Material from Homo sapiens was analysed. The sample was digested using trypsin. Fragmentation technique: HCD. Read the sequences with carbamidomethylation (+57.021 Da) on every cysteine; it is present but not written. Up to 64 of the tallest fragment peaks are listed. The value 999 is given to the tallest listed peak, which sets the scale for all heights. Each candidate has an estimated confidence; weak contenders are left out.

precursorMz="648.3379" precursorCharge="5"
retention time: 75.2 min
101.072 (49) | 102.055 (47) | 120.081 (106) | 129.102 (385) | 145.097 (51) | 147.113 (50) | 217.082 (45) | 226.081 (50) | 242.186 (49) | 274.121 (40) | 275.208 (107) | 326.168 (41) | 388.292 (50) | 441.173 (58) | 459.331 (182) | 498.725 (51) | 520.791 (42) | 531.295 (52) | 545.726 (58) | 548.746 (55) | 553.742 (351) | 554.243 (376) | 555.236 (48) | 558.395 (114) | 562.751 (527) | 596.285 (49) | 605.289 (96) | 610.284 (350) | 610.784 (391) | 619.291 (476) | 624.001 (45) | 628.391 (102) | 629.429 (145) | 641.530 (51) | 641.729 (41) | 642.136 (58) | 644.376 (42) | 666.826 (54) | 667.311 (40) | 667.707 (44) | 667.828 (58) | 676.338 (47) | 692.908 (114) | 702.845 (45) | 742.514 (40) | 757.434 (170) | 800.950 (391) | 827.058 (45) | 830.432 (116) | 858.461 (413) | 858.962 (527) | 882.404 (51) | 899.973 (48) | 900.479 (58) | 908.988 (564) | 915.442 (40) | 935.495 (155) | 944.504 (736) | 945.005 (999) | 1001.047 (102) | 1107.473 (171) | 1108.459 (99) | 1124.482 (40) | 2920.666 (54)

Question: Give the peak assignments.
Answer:
m/z 101.072: a1
m/z 102.055: immonium E
m/z 129.102: y1-H2O
m/z 147.113: y1
m/z 217.082: internal TD
m/z 226.081: b2-NH3
m/z 242.186: internal LK
m/z 275.208: y2
m/z 388.292: y3
m/z 441.173: b4-NH3
m/z 459.331: y4
m/z 498.725: b9(2+)
m/z 553.742: b10-H2O(2+)
m/z 554.243: b10-NH3(2+)
m/z 558.395: y5
m/z 562.751: b10(2+)
m/z 610.284: b11-H2O(2+)
m/z 610.784: b11-NH3(2+)
m/z 619.291: b11(2+)
m/z 628.391: y11(2+)
m/z 629.429: y6
m/z 666.826: b12-H2O(2+)
m/z 667.311: b12-NH3(2+)
m/z 667.707: y18(3+)
m/z 692.908: y12(2+)
m/z 702.845: b13-NH3(2+)
m/z 742.514: y7
m/z 757.434: y13(2+)
m/z 800.950: y14(2+)
m/z 858.461: y15(2+)
m/z 858.962: y15(2+) isotope
m/z 899.973: y16-H2O(2+)
m/z 900.479: y16-NH3(2+)
m/z 908.988: y16(2+)
m/z 935.495: y17-H2O(2+)
m/z 944.504: y17(2+)
m/z 945.005: y17(2+) isotope
m/z 1001.047: y18(2+)
m/z 1107.473: b10-NH3
m/z 1124.482: b10

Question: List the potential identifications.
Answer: QNSQMVHNGQIIATDSEEVREEIAVALKK, probability 99%

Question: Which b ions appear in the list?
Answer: b9, b10 and b11.

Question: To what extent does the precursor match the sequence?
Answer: Using the theoretical m/z of 648.3365, one obtains an error of +2.2 ppm.

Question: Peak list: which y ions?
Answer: y1, y2, y3, y4, y5, y6, y7, y11, y12, y13, y14, y15, y16, y17 and y18.